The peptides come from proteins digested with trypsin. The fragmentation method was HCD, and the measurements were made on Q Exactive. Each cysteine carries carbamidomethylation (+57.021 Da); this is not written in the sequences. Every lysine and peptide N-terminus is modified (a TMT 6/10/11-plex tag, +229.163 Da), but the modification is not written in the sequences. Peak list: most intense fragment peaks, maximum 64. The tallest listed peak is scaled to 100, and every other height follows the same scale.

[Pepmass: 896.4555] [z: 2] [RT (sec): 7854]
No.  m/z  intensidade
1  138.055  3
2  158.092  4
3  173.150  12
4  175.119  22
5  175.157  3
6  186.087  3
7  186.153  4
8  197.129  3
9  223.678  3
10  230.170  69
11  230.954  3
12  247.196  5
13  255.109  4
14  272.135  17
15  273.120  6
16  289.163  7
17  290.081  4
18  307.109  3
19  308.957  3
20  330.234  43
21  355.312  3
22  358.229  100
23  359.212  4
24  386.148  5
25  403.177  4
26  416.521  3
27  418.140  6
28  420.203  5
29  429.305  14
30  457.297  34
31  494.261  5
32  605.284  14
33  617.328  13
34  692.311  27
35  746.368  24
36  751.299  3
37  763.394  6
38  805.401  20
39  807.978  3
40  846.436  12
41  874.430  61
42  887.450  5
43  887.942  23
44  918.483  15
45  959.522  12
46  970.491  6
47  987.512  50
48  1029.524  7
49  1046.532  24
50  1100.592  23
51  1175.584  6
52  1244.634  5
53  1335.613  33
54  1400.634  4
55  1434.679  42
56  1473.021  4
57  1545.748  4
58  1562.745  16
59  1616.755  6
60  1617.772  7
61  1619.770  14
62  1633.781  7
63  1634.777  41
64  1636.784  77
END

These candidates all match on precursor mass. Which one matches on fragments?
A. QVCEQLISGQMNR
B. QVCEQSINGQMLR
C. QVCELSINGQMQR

The answer is QVCEQLISGQMNR, option A. Matched b and y ions: 19 for A, 12 for B and 11 for C.

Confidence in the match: 99%
Explained peaks:
158.092,y1-NH3
175.119,y1
186.087,GQ internal
230.170,whole tag
255.109,SGQ-H2O internal
272.135,y2-NH3
273.120,SGQ internal
289.163,y2
290.081,CE internal
330.234,a1
358.229,b1
403.177,y3-NH3
418.140,CEQ internal
420.203,y3
429.305,a2
457.297,b2
605.284,y5
617.328,b3
692.311,y6
746.368,b4
805.401,y7
846.436,a5
874.430,b5
887.450,precursor-H2O++
887.942,precursor-NH3++
918.483,y8
959.522,a6
970.491,b6-NH3
987.512,b6
1029.524,y9-NH3
1046.532,y9
1100.592,b7
1175.584,y10
1335.613,y11
1434.679,y12
1617.772,b12